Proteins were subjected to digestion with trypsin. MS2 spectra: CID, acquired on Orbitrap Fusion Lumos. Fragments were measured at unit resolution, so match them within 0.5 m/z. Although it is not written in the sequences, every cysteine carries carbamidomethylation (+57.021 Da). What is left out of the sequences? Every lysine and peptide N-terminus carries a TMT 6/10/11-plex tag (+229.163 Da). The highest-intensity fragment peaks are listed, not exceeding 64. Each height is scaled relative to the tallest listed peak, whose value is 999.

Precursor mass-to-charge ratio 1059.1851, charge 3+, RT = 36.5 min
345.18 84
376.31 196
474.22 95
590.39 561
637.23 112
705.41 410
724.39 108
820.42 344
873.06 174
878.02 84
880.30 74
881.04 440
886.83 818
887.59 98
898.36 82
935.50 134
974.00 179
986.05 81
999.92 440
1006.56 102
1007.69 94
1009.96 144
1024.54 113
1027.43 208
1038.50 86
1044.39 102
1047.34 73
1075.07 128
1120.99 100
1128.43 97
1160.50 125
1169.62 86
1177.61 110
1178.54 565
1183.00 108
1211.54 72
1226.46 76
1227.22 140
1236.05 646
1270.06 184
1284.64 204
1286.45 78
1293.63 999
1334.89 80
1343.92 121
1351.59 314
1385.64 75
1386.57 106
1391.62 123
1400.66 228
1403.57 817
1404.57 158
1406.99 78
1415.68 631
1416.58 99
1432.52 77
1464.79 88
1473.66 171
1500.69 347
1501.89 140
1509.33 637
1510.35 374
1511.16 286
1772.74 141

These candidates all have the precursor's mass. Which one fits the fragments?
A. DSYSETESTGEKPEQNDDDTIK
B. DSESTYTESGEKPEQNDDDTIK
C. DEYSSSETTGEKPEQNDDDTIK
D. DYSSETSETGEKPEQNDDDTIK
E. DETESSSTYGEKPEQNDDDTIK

C, sequence DEYSSSETTGEKPEQNDDDTIK. Tally of matched b and y ions: 25 for A, 22 for B, 33 for C, 26 for D and 25 for E.

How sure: 99%
Fragment matches: {"b1": 345.18, "y1": 376.31, "b2": 474.22, "y3": 590.39, "b3": 637.23, "y4": 705.41, "b4": 724.39, "y5": 820.42, "b12-H2O 2+": 878.02, "b6-H2O": 880.30, "y11 2+": 881.04, "b12 2+": 886.83, "b6": 898.36, "y6": 935.50, "y13 2+": 974.00, "b14 2+": 999.92, "y14 2+": 1024.54, "b7": 1027.43, "y15 2+": 1075.07, "b16 2+": 1120.99, "b8": 1128.43, "y8-NH3": 1160.50, "b17-H2O 2+": 1169.62, "y8": 1177.61, "b17 2+": 1178.54, "y17 2+": 1183.00, "b9-H2O": 1211.54, "y18 2+": 1226.46, "b18 2+": 1236.05, "y19 2+": 1270.06, "b19-H2O 2+": 1284.64, "b10": 1286.45, "b19 2+": 1293.63, "b20 2+": 1343.92, "y20 2+": 1351.59, "y10-H2O": 1385.64, "y10-NH3": 1386.57, "b21-H2O 2+": 1391.62, "b21 2+": 1400.66, "y10": 1403.57, "y10 13C": 1404.57, "y21-H2O 2+": 1406.99, "b11": 1415.68, "b11 13C": 1416.58, "b12": 1772.74}